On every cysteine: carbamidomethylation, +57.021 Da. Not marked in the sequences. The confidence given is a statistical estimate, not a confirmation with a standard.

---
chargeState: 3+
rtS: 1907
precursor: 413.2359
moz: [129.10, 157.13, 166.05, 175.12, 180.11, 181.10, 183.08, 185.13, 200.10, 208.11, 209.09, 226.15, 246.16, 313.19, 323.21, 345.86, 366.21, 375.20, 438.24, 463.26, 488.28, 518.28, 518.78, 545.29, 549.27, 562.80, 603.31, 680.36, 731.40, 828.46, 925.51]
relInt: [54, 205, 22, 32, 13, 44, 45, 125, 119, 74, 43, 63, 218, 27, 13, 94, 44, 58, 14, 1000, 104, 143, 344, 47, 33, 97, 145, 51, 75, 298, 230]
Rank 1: LAQPPKDLEAR
Assignment confidence: very high, 99%
PTMs: none
Precursor mass error: +2.6 ppm
Explained intensity: 88%
Protein's organism: Homo sapiens
Observed mass: 1236.686 Da
Order not fixed by the main ion series: none
Fragment matches:
463.26 → y8^2+
518.78 → y9-NH3^2+
828.46 → y7
925.51 → y8
246.16 → y2
157.13 → a2
603.31 → y5
518.28 → y9-H2O^2+
185.13 → b2
200.10 → int. AQ
488.28 → y4
562.80 → y10^2+
731.40 → y6
226.15 → int. PK
375.20 → y3
680.36 → int. PPKDLE
366.21 → y6^2+
175.12 → y1
313.19 → b3
438.24 → int. PPKD
323.21 → int. PPK

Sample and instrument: The sample was prepared from Homo sapiens. Digestion protease: trypsin. Ion dissociation was performed by HCD.